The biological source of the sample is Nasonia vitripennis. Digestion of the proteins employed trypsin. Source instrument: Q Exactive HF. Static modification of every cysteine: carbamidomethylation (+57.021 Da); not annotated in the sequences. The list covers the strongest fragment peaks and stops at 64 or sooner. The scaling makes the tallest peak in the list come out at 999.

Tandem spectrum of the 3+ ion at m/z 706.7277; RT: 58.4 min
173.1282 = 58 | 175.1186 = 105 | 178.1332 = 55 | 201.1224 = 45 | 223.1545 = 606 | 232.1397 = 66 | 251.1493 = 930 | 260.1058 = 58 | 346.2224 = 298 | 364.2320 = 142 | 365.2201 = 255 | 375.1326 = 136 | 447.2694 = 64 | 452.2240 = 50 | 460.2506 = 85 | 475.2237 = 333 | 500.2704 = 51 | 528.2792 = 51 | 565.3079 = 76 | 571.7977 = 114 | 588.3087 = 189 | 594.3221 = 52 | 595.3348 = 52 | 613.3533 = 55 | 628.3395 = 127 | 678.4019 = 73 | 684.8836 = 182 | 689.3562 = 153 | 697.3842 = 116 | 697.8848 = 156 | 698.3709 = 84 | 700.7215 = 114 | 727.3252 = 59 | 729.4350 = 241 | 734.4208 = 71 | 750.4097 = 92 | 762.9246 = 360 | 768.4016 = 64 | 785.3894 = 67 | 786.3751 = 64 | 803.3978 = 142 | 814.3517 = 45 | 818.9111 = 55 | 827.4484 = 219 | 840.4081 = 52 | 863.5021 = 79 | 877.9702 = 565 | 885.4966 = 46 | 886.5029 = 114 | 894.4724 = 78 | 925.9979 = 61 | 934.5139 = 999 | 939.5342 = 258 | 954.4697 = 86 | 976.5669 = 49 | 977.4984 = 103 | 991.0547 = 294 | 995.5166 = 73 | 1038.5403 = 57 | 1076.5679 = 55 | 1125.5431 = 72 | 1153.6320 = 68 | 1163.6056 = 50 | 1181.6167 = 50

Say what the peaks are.
175.1186 [y1 +R], 460.2506 [y4 +PTS], 729.4350 [y6 +IR], 365.2201 [y6++], 528.2792 [y9++ +PND], 571.7977 [y10++ +S], 628.3395 [y11++ +I], 684.8836 [y12++ +I], 734.4208 [y13++ +V], 762.9246 [y14++ +G], 827.4484 [y15++ +E], 877.9702 [y16++ +T], 934.5139 [y17++ +L], 991.0547 [y18++ +L], 251.1493 [b2 +HL], 364.2320 [b3 +L], 594.3221 [b5 +TE], 750.4097 [b7 +GV], 863.5021 [b8 +I], 925.9979 [y17-NH3++], 346.2224 [b3-H2O], 447.2694 [b4-H2O], 223.1545 [a2], 700.7215 [p-H2O+++], 173.1282 [int. IS-CO], 201.1224 [int. IS]

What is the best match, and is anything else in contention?
HLLTEGVIISPNDIRPTSR
Estimated probability: 0.99

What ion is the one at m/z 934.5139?
The ion y17++ gives the peak at m/z 934.5139; it corresponds to the last 17 residues (LTEGVIISPNDIRPTSR), charge 2+.